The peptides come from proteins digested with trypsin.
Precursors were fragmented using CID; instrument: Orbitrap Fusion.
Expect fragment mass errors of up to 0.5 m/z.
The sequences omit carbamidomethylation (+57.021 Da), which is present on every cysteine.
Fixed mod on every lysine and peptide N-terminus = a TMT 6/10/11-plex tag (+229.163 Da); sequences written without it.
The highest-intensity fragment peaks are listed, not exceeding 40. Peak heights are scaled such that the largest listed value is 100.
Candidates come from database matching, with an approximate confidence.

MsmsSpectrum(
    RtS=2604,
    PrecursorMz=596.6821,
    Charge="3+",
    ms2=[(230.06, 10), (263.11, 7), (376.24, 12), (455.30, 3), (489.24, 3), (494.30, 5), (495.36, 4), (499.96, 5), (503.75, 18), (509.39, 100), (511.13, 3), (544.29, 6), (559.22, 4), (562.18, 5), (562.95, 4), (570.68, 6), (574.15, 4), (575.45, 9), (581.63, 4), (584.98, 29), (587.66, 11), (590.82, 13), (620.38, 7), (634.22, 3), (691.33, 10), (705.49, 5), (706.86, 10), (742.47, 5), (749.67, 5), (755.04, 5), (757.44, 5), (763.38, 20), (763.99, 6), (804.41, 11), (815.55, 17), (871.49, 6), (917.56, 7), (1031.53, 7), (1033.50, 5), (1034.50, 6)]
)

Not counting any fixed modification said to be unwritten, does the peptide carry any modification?
Modifications to report: none.

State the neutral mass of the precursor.
Taking the proton mass 1.00728 off the m/z and then multiplying by 3 gives 1787.024 Da.

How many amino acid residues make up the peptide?
11 residues.

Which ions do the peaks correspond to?
263.11 [y2 +PF] | 620.38 [y3 +K] | 757.44 [y4 +H] | 871.49 [y5 +N] | 544.29 [b3 +GEQ] | 691.33 [b4 +F] | 804.41 [b5 +L] | 917.56 [b6 +I] | 1031.53 [b7 +N] | 584.98 [b8++ +H] | 763.38 [b9++ +K] | 509.39 [b9+++] | 742.47 [y10-H2O++] | 590.82 [parent-H2O+++]

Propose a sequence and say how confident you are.
GEQFLINHKPF
Confidence: near certain

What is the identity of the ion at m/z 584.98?
m/z 584.98 is due to b8++, that is, the first 8 residues (GEQFLINH), charge 2+.

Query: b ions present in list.
b3, b4, b5, b6, b7, b8 and b9.

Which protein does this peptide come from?
Beta-glucuronidase (uidA, P05804), residues 278 to 288.